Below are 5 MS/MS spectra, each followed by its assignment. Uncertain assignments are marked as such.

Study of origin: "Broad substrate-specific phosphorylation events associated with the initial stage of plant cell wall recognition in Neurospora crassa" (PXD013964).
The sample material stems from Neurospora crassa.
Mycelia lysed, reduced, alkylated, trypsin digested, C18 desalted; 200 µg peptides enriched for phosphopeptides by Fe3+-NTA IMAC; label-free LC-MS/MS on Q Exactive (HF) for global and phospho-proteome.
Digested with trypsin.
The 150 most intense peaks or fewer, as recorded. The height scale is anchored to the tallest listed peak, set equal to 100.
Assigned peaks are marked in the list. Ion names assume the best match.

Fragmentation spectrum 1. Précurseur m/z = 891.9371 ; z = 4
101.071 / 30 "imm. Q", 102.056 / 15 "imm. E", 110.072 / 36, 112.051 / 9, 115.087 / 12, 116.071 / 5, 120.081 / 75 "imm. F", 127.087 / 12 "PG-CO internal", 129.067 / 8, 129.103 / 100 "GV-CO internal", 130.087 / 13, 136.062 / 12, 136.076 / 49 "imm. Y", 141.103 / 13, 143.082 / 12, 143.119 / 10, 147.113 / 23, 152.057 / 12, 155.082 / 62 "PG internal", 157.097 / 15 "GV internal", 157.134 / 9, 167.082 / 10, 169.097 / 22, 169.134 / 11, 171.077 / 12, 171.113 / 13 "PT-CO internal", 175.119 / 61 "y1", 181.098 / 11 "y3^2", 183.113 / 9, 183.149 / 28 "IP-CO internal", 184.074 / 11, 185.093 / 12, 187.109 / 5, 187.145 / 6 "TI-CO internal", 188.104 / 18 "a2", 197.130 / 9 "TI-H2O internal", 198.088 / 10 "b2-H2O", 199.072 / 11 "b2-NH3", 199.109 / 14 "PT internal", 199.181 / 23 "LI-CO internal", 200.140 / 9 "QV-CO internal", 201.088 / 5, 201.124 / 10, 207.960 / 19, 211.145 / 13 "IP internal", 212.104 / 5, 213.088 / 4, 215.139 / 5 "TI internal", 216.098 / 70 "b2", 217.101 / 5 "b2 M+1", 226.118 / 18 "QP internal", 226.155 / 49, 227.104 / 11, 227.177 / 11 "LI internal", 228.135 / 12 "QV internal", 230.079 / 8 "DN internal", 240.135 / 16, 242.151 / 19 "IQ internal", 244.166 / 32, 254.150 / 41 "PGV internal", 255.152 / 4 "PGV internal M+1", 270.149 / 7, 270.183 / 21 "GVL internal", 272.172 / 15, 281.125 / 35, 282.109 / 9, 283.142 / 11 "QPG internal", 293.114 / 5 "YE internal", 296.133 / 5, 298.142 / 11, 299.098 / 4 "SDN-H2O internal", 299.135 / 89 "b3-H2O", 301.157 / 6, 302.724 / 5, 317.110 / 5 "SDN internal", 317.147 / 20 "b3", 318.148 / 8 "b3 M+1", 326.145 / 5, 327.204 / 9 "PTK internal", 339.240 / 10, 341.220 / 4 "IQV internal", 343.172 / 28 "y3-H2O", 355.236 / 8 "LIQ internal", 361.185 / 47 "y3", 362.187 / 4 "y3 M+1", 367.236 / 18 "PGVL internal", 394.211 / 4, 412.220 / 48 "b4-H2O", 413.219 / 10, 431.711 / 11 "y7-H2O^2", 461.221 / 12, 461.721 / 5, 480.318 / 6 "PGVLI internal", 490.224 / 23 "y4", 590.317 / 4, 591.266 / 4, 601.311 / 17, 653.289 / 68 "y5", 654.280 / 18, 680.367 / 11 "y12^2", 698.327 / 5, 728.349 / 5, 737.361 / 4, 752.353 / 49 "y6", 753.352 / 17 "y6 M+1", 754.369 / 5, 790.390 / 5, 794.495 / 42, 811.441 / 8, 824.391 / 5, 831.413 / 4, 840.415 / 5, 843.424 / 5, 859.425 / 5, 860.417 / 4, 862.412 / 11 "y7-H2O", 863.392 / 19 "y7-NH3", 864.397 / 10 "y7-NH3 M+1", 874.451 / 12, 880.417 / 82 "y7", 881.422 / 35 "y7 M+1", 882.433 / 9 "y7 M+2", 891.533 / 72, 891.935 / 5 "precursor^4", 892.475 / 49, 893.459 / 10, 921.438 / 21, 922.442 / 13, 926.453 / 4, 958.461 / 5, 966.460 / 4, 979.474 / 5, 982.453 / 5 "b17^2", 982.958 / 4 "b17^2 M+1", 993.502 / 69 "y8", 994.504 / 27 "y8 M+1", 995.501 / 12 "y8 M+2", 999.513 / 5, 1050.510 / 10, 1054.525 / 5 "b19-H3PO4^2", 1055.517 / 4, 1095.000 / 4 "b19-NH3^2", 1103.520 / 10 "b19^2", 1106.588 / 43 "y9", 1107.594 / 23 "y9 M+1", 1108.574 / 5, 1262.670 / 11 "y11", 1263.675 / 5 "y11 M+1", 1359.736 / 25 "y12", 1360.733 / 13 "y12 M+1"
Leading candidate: NTTIPTKKS(ph)EVFSTFSDNQPGVLIQVYEGER
Probability correct: 0.40
Next best: NTTIPTKKSEVFS(ph)TFSDNQPGVLIQVYEGER (0.15); NTTIPT(ph)KKSEVFSTFSDNQPGVLIQVYEGER (0.15); NTT(ph)IPTKKSEVFSTFSDNQPGVLIQVYEGER (0.10); something unlisted (0.20)
These differ only in where the modification sits.

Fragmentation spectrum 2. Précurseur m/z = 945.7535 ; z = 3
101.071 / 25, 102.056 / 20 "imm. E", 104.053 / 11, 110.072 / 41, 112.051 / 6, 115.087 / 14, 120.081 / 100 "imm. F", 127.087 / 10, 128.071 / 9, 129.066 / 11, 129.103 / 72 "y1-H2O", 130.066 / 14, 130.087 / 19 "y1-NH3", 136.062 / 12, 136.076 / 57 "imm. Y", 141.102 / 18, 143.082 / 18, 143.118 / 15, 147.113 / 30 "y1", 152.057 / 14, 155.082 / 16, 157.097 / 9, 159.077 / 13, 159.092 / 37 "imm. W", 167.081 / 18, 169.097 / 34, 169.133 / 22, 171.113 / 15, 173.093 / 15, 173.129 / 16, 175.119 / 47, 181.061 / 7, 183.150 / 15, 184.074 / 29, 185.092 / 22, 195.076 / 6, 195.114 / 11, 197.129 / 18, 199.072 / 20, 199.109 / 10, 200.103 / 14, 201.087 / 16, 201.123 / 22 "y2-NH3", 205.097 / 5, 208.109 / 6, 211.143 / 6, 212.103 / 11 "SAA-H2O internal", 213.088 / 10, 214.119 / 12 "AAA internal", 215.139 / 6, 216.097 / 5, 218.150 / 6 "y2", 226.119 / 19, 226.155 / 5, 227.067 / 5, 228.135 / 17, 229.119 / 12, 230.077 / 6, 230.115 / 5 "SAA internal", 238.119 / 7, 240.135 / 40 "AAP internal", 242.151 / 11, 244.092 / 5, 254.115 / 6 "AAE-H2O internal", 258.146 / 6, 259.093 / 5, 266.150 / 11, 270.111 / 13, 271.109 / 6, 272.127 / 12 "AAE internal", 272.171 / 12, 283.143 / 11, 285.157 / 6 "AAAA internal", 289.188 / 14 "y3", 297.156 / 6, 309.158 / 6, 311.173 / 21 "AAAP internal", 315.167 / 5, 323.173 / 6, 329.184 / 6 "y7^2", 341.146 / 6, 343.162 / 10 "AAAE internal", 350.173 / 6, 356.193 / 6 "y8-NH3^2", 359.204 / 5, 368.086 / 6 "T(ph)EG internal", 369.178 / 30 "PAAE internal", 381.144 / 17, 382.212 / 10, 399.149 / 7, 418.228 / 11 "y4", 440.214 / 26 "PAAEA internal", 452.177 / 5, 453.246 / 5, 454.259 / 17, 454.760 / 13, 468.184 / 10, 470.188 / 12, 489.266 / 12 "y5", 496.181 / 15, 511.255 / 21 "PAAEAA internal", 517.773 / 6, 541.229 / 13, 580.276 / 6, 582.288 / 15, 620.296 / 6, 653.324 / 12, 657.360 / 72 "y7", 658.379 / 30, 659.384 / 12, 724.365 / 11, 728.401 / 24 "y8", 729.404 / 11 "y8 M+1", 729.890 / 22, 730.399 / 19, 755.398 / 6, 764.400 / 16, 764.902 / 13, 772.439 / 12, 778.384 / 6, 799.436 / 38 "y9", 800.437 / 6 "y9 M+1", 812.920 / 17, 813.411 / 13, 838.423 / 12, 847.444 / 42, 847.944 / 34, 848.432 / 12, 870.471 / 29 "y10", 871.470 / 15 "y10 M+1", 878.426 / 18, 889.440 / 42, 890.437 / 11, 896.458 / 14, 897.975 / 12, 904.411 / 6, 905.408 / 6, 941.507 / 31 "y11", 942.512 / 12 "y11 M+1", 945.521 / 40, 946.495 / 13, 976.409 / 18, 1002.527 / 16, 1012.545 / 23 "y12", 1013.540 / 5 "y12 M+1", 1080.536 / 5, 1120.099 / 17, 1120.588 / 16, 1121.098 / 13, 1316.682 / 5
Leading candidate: WT(ph)EGYKDFSAAAESEAAAAAAPAAEAAK
Probability correct: 0.65
Next best: WTEGYKDFS(ph)AAAESEAAAAAAPAAEAAK (0.10); WTEGY(ph)KDFSAAAESEAAAAAAPAAEAAK (0.05); something unlisted (0.20)
These differ only in where the modification sits.

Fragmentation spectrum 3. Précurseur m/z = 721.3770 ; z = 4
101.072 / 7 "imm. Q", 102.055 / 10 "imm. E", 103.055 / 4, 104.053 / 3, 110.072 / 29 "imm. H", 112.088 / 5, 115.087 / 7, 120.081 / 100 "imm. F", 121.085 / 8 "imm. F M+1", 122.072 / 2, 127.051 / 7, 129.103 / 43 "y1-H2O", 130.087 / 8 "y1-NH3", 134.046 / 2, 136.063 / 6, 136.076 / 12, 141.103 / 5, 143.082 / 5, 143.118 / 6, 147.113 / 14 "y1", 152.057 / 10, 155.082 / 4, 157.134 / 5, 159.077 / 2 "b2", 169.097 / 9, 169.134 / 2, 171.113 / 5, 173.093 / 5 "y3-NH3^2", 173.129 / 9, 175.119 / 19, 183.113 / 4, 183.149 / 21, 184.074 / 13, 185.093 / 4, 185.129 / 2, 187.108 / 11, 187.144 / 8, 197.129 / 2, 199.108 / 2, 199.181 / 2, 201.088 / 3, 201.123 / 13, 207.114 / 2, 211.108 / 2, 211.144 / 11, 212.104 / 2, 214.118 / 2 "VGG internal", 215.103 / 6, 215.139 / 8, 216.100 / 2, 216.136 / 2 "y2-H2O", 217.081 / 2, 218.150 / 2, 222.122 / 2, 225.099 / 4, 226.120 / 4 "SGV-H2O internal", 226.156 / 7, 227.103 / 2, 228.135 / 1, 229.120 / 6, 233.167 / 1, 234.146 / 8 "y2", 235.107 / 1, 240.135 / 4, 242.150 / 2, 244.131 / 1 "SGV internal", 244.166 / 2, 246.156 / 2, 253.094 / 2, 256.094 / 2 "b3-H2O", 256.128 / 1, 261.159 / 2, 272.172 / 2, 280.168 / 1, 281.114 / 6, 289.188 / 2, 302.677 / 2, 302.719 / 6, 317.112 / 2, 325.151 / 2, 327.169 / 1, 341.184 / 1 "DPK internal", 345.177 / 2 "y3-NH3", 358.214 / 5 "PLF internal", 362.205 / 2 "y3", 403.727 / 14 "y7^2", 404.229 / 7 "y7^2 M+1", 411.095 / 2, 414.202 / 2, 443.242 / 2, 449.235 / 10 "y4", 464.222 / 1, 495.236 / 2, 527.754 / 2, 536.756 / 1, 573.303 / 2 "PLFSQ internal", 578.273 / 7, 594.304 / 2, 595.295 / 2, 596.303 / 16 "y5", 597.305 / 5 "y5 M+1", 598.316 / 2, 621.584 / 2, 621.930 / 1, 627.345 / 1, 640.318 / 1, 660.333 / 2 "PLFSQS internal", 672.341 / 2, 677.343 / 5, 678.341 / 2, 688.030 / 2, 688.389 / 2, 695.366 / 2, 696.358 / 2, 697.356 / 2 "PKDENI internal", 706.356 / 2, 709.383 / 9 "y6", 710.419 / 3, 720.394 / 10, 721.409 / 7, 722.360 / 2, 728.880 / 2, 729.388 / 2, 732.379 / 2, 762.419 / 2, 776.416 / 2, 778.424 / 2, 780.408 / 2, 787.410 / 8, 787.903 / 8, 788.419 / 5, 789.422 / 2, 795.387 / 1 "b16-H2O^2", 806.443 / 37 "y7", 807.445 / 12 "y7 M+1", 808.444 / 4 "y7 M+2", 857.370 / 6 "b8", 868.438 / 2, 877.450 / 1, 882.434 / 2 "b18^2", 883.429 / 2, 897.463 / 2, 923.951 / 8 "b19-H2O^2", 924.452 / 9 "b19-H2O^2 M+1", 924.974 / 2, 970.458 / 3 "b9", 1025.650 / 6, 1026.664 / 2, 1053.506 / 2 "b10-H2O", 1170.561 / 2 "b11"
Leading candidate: GTDPKDENITVVGGHSGVTIVPLFSQSK
Probability correct: 0.90

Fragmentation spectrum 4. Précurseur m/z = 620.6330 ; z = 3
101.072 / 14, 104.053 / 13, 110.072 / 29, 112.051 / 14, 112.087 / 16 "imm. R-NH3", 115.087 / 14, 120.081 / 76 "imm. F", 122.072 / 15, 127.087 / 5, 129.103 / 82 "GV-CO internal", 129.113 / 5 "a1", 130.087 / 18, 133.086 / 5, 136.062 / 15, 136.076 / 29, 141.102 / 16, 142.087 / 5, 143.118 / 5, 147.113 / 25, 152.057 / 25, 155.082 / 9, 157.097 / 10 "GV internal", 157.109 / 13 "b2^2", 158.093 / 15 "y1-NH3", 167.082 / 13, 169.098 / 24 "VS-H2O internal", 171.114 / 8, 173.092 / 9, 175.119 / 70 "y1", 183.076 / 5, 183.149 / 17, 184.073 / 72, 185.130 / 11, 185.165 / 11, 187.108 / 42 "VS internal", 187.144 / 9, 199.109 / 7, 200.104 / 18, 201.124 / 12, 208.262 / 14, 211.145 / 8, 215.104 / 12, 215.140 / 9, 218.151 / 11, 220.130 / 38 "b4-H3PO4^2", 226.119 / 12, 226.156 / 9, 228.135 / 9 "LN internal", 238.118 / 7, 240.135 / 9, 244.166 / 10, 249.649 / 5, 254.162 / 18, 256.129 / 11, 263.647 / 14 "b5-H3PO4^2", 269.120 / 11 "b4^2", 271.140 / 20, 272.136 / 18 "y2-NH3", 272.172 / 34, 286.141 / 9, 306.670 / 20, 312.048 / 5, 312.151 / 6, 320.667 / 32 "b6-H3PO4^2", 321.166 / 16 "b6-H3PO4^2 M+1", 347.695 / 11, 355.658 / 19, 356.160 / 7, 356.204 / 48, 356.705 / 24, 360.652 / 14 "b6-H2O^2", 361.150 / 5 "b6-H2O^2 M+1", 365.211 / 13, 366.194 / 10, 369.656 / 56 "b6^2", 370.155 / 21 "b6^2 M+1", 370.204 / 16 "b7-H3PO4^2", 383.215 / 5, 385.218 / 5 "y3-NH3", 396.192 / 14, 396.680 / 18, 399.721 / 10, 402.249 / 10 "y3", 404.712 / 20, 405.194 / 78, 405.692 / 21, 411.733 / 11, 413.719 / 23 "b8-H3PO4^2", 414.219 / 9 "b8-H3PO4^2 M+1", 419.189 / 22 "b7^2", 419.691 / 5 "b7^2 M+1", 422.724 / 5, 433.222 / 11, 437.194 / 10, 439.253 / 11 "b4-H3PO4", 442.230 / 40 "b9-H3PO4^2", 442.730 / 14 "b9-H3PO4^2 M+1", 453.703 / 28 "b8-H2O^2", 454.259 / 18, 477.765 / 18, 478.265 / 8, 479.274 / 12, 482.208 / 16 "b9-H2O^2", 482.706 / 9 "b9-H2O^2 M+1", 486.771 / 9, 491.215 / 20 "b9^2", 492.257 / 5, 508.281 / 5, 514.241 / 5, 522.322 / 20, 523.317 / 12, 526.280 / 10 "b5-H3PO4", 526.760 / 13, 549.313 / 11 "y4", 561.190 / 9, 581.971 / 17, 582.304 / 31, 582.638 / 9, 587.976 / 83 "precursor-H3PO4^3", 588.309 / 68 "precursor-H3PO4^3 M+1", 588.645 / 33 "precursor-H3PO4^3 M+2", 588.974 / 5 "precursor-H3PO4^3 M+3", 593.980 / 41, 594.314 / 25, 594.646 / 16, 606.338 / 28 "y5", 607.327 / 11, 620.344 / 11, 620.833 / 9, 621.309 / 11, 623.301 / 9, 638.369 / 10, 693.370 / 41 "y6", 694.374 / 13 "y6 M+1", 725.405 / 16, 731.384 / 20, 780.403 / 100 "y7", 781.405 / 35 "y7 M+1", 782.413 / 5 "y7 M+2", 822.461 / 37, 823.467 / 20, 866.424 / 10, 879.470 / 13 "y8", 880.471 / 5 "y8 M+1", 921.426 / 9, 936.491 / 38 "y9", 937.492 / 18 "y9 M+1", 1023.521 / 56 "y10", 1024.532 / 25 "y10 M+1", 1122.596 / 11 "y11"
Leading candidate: RRGS(ph)SNVSGVSSGFLNR
Probability correct: 0.95

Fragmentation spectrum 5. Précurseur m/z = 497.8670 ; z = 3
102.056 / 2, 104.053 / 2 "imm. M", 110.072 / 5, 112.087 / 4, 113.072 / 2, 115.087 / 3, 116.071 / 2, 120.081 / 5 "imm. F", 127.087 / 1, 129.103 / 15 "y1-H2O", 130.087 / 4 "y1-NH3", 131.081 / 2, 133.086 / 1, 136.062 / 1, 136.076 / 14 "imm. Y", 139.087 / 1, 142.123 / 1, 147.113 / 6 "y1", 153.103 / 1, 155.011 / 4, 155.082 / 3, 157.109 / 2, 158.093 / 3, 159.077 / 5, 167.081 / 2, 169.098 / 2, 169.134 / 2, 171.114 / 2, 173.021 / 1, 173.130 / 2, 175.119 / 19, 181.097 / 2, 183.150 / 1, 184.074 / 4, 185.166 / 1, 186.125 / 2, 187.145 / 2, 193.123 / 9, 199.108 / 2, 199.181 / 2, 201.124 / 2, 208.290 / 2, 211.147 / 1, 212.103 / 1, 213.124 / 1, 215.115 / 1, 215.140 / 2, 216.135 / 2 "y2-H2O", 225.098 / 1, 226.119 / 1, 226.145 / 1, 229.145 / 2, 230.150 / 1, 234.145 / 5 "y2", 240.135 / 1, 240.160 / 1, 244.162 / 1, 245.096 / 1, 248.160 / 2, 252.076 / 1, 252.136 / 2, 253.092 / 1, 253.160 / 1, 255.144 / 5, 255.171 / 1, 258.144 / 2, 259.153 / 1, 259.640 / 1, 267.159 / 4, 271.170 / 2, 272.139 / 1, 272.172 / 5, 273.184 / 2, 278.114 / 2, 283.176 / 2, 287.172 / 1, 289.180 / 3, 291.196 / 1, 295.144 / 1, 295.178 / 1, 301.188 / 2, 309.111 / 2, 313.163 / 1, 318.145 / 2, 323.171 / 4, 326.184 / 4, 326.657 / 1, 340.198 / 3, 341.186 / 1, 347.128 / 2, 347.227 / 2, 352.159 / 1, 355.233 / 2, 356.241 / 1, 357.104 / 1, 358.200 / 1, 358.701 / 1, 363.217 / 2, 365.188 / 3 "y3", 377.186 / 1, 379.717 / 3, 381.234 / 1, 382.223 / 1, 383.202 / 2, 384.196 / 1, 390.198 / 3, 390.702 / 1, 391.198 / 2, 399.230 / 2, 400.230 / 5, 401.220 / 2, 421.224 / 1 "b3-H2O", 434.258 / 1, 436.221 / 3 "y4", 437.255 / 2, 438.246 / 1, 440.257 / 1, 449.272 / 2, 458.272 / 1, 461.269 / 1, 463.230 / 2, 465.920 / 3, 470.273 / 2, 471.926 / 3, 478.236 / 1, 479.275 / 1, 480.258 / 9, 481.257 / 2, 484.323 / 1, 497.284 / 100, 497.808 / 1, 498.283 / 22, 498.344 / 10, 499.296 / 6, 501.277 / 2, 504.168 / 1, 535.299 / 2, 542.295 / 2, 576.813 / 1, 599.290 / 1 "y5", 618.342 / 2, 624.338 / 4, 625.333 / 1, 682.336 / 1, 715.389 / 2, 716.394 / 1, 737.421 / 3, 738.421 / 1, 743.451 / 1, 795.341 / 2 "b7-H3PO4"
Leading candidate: KYFDS(ph)GDYAMSK
Probability correct: 0.50
Next best: KYFDSGDY(ph)AMSK (0.35); KY(ph)FDSGDYAMSK (0.05)
These differ only in where the modification sits.